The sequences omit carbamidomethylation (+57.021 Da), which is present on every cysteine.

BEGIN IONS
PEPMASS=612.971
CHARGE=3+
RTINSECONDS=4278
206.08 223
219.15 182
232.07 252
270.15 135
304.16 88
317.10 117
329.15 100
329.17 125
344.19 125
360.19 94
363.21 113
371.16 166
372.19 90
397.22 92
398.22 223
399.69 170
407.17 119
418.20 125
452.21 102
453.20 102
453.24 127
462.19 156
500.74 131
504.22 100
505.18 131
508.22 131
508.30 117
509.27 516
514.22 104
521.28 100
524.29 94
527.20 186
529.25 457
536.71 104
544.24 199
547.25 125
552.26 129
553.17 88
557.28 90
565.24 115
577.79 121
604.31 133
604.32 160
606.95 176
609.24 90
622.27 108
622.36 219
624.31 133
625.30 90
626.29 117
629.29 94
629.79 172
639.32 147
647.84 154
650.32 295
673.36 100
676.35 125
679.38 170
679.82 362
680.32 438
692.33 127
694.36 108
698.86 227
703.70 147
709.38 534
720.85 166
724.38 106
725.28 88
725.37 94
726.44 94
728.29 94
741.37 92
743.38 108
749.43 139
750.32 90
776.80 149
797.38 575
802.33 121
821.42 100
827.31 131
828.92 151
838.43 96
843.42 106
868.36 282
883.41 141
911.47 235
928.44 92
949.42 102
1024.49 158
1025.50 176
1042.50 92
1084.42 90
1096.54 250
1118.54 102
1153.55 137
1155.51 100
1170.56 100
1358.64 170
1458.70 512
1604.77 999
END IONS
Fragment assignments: [(509.27, "y4"), (622.36, "y5 +I"), (709.38, "y6 +S"), (838.43, "y7 +E"), (1024.49, "y9 +DA"), (529.25, "b5"), (928.44, "b9"), (344.19, "y3-H2O"), (821.42, "y7-NH3"), (625.30, "b6-H2O"), (626.29, "b6-NH3"), (1458.70, "b14-NH3")]
Best match: ESVVNNVADAESIFTNK
Chance of being right: 0.90
PTMs: none | Elemental formula: C78H125N21O30 | Intensity explained: 18% | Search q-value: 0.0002 | Protein: Outer membrane receptor proteins, mostly Fe transport (SAMN05444388_101457, A0A1M5GKQ4) | Protein positions: 417-433 | Species: Flavobacterium johnsoniae
Likely also present: ACFVTSEMLFEMDKK, charge 3, m/z 612.62; its peaks: b2 232.07, y4 521.28, y5 650.32, y6 797.38, y13 1604.77

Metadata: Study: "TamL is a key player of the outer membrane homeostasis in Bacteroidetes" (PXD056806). Organism(s): Flavobacterium johnsoniae. Recorded for this sample: medium: CYE medium. For digestion, trypsin was used. Instrument: timsTOF Pro.